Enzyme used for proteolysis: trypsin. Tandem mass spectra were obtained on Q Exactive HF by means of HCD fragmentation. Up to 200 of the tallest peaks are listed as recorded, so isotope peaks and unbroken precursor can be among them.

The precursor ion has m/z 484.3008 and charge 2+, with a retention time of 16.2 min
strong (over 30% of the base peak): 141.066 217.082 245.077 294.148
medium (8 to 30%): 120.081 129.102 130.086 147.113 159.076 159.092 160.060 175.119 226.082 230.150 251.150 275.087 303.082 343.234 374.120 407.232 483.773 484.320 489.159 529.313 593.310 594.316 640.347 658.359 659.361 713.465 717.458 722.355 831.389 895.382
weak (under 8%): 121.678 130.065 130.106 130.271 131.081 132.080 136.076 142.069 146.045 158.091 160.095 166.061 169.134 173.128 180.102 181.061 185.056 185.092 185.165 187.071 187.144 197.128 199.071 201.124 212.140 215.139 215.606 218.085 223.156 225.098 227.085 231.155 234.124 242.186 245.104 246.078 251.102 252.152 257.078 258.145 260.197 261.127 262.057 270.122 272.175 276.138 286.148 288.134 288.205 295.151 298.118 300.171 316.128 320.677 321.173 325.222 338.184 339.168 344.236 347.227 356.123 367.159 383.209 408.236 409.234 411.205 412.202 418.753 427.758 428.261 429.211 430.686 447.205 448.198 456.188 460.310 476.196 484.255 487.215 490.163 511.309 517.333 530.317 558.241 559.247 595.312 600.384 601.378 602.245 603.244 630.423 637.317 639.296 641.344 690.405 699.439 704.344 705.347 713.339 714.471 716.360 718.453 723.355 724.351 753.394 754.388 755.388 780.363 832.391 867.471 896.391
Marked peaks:
- y1, 147.113
- y2, 260.197
- y3, 347.227
- y4, 460.310
- y5, 517.333
- y6, 630.423
- y7, 717.458
- y8++, 427.758
- b2, 251.150
- b3, 338.184
- y1-H2O, 129.102
- y1-NH3, 130.086
- y2-H2O, 242.186
- y7-H2O, 699.439
- y8-H2O++, 418.753
- b7-H2O, 690.405
- a2, 223.156
- y1-H2O 13C, 130.106
- b2 13C, 252.152
- y8++ 13C, 428.261
Putative IDs: {"LHSLGLSLK": "very likely, 90%"}
Modified residues: none
Molecular formula: C44H78N12O12
Calculated monoisotopic mass: 966.5862 Da
Precursor mass error: +0.9 ppm
Bonds covered: 8 of 8
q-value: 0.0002
Measured neutral mass: 966.587 Da